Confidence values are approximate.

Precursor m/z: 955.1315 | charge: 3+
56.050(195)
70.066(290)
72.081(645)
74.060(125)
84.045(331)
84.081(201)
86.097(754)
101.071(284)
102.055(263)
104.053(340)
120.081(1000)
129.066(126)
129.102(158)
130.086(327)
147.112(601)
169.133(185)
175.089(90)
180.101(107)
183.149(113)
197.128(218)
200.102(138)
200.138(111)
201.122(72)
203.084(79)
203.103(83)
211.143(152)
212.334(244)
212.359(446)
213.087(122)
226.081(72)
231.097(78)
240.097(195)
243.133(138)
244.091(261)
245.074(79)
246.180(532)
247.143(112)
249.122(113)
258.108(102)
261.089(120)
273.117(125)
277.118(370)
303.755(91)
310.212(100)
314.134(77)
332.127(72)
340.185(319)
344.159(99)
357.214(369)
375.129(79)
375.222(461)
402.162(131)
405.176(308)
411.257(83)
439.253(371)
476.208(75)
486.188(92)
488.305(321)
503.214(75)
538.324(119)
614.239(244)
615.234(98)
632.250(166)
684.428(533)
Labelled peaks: 70.066 imm(P), 72.081 imm(V), 74.060 y1++, 84.045 imm(E-H2O), 84.081 imm(K-NH3), 86.097 imm(L/I), 101.071 imm(Q), 102.055 a1, 104.053 imm(M), 120.081 imm(F), 129.102 y1-H2O, 130.086 y1-NH3, 147.112 y1, 169.133 internal PV-CO, 183.149 internal PL-CO, 197.128 internal PV, 200.102 internal QA, 203.103 a2, 211.143 internal PL, 213.087 b2-H2O, 226.081 internal NE-H2O, 231.097 b2, 240.097 internal EQ-H2O, 243.133 internal LE, 244.091 internal NE, 246.180 y2, 247.143 internal VF, 249.122 internal FE-CO, 258.108 internal EQ, 273.117 internal TGN, 277.118 internal FE, 310.212 internal PVL, 314.134 b3-H2O, 340.185 internal EPL, 357.214 y3-H2O, 375.222 y3, 402.162 internal TGNE, 405.176 internal FEQ, 439.253 internal PLEV, 488.305 y4, 503.214 b5, 538.324 internal PVLEV, 614.239 b6-H2O, 632.250 b6, 684.428 y6
Leading candidate: ETTGNEPLEVFEQAM(ox)ENIMPVLEVK 70%; else ETTGNEPLEVFEQAMENIM(ox)PVLEVK 20%
The fragments leave the site open.
Protein: Small ribosomal subunit protein uS7 (rpsG, A0A3F3HFN4) | Taxon: Fructobacillus tropaeoli

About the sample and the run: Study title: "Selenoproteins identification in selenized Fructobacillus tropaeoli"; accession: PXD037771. The sample was taken from Fructobacillus tropaeoli. Sample conditions: strain: CRL 2034; material: cell-free extract; medium: MRSf; time: 24 h growth; extract: size-exclusion chromatography selenium peak fraction, trypsin digest. Protease for the digest: trypsin. Which instrument and fragmentation? Q Exactive HF and HCD.